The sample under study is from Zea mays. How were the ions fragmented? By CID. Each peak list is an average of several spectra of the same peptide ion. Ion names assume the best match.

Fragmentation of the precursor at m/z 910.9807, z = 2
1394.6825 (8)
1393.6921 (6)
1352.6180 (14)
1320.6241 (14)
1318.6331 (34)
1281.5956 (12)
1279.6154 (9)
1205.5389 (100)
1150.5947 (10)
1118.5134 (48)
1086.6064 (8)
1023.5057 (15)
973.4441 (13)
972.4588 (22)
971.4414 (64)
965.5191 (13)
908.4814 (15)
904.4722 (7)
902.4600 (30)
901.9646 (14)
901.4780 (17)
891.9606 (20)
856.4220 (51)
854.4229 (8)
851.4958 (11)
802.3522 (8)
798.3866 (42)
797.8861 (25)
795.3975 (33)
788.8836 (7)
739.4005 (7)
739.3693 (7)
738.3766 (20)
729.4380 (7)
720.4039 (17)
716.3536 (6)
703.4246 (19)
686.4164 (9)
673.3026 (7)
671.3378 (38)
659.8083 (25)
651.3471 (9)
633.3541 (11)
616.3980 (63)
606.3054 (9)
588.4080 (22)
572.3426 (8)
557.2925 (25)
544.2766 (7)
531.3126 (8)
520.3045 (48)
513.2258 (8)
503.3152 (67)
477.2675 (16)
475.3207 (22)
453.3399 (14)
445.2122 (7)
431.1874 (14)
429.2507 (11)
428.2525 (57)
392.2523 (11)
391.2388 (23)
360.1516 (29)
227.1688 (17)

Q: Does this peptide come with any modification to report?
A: No, none to report.

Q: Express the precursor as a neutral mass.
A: Neutral mass = 2 × (m/z − 1.00728) = 1819.947 Da.

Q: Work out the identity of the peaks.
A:
428.2525 → y4
557.2925 → y5
671.3378 → y6
856.4220 → y8
971.4414 → y9
1118.5134 → y10
1205.5389 → y11
1318.6331 → y12
659.8083 → y12²⁺
716.3536 → y13²⁺
797.8861 → y14²⁺
854.4229 → y15²⁺
227.1688 → b2
503.3152 → b4
616.3980 → b5
703.4246 → b6
965.5191 → b8
1150.5947 → b10
1393.6921 → b12
788.8836 → y14-H2O²⁺
475.3207 → a4
588.4080 → a5
901.9646 → precursor-H2O²⁺
902.4600 → precursor-NH3²⁺
477.2675 → YLLS internal
429.2507 → y4+i
798.3866 → y14²⁺+i
972.4588 → y9+i
1394.6825 → b12+i

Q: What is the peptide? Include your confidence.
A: ILYLLSFDGQNEPVGR, probability 99%

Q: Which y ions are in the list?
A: y4, y5, y6, y8, y9, y10, y11, y12, y13, y14 and y15.

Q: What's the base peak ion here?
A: You are looking at y11 at m/z 1205.5389, which corresponds to the last 11 residues (SFDGQNEPVGR), charge 1+.

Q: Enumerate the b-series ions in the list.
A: b2, b4, b5, b6, b8, b10 and b12.

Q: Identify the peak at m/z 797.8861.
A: m/z 797.8861 is labelled y14²⁺, which refers to the last 14 residues (YLLSFDGQNEPVGR), charge 2+.